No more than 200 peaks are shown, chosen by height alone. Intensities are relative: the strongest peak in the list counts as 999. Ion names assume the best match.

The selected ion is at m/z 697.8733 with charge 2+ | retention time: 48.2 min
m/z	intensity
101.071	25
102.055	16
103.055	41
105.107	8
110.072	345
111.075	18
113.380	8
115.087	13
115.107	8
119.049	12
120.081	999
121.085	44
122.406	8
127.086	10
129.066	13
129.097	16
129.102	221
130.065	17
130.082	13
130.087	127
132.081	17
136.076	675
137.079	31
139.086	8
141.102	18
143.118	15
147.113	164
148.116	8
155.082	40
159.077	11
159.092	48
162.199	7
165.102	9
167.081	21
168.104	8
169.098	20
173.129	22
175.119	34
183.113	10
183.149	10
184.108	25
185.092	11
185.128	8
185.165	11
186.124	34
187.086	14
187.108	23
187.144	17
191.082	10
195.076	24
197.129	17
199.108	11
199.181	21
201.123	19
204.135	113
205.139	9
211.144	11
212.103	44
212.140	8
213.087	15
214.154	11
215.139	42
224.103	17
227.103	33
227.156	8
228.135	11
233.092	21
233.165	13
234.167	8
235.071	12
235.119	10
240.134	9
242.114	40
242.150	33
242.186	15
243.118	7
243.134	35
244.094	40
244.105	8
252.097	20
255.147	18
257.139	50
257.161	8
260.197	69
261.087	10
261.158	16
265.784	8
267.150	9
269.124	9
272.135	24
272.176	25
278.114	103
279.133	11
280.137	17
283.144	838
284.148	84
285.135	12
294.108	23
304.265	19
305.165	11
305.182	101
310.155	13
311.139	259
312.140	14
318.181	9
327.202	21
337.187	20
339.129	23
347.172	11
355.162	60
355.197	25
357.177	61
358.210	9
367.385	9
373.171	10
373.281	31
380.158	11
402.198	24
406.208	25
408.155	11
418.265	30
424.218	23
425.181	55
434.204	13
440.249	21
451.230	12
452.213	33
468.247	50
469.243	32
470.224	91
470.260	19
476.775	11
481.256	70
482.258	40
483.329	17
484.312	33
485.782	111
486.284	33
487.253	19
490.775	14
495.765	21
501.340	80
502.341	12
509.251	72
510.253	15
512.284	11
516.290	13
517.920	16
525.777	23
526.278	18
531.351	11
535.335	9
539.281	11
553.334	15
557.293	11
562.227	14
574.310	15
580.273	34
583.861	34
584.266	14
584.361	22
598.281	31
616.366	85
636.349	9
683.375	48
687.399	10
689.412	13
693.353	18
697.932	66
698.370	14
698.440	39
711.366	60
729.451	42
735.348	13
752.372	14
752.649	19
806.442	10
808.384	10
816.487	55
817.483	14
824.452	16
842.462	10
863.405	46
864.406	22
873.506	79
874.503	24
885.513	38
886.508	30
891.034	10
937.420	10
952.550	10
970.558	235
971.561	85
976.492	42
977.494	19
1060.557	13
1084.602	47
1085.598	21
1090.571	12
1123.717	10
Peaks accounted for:
- y1 +K, 147.113
- y2 +L, 260.197
- y3 +L, 373.281
- y4 +Q, 501.340
- y5 +D, 616.366
- y6 +L, 729.451
- y7 +S, 816.487
- y8 +G, 873.506
- y9 +P, 970.558
- y9++, 485.782
- y10 +N, 1084.602
- b2 +FY, 311.139
- b3 +N, 425.181
- y1-H2O, 129.102
- y1-NH3, 130.087
- y2-H2O, 242.186
- y4-H2O, 483.329
- y4-NH3, 484.312
- y9-H2O, 952.550
- y9-H2O++, 476.775
- b3-NH3, 408.155
- b5-NH3, 562.227
- a2, 283.144
- internal PG-CO, 127.086
- internal PG, 155.082
- internal SL-CO, 173.129
- internal SL-H2O, 183.113
- internal NP-CO, 184.108
- internal SL, 201.123
- internal NP, 212.103
- internal QL-CO, 214.154
- internal PGS-H2O, 224.103
- internal PGS, 242.114
- internal QL, 242.150
- internal DQ, 244.094
- internal NPG, 269.124
- internal YN, 278.114
- internal PGSL, 355.197
- internal LDQ, 357.177
- internal GSLD, 373.171
- internal PGSLD, 470.224
- internal LDQL, 470.260
- internal PGSLDQ, 598.281
- imm(Q), 101.071
- imm(F), 120.081
- imm(Y), 136.076
- imm(F) 13C, 121.085
- imm(Y) 13C, 137.079
- y1 13C, 148.116
- internal PGS 13C, 243.118
- a2 13C, 284.148
- b2 13C, 312.140
- y9++ 13C, 486.284
- y4 13C, 502.341
- y7 13C, 817.483
- y8 13C, 874.503
- y9 13C, 971.561
- y10 13C, 1085.598
Peptide: FYNPGSLDQLLK, high, 90%
Modifications: none | Formula: C65H99N15O19 | Calculated monoisotopic mass: 1393.7242 Da | Mass error: +5.6 ppm | Share of listed intensity explained: 62% | Backbone bonds with an ion: 10 of 11 | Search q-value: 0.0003
Probable co-eluting peptide: WIAEHDANKDGKISYPEFLNWVR [z=4] - y1 175.119, y4 574.310, y5 687.399, b8 937.420, y8 1060.557

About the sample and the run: Organism: Macrostomum lignano. Recorded for this sample: strain: DV1. Proteolysis was carried out with trypsin. Fragmentation was carried out by HCD, with Q Exactive as the instrument.